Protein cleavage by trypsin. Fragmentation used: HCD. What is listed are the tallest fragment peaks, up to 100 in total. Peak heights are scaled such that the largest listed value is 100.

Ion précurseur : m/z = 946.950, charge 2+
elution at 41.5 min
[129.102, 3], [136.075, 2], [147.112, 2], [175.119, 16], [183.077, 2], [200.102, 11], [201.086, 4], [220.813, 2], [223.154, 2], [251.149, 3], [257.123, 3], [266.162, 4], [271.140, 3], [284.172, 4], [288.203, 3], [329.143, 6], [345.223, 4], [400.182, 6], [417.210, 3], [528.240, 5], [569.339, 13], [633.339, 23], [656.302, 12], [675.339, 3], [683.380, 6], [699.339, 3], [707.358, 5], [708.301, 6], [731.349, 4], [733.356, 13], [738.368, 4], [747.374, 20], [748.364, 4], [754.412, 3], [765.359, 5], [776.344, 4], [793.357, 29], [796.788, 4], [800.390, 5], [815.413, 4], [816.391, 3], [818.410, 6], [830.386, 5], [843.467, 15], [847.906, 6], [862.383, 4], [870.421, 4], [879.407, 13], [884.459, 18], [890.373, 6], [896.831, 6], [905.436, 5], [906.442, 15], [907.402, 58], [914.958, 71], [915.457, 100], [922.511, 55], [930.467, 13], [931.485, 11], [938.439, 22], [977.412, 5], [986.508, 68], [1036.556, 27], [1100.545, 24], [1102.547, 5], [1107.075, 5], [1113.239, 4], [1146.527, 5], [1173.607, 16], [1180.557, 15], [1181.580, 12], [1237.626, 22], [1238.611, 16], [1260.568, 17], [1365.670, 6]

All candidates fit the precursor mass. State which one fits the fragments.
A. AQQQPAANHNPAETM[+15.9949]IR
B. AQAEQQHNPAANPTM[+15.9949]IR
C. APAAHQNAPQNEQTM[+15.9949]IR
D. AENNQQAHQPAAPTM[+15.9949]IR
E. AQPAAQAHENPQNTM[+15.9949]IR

The answer is B.

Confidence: 99%
Ion assignments:
175.119 → y1
183.077 → b2-NH3
200.102 → b2
257.123 → internal AAN
271.140 → b3
288.203 → y2
329.143 → internal QAE
400.182 → b4
528.240 → b5
569.339 → y5-CH4SO
633.339 → y5
656.302 → b6
683.380 → y6-CH4SO
738.368 → y13-H2O++
747.374 → y6
765.359 → a7
793.357 → b7
818.410 → y7
879.407 → a8
890.373 → b8-NH3
907.402 → b8
914.958 → prec-CH4SO++
915.457 → prec-CH4SO++ isotope
922.511 → y9-CH4SO
938.439 → prec-NH3++
986.508 → y9
1036.556 → y10-CH4SO
1100.545 → y10
1146.527 → b11
1173.607 → y11-CH4SO
1260.568 → b12
1365.670 → y12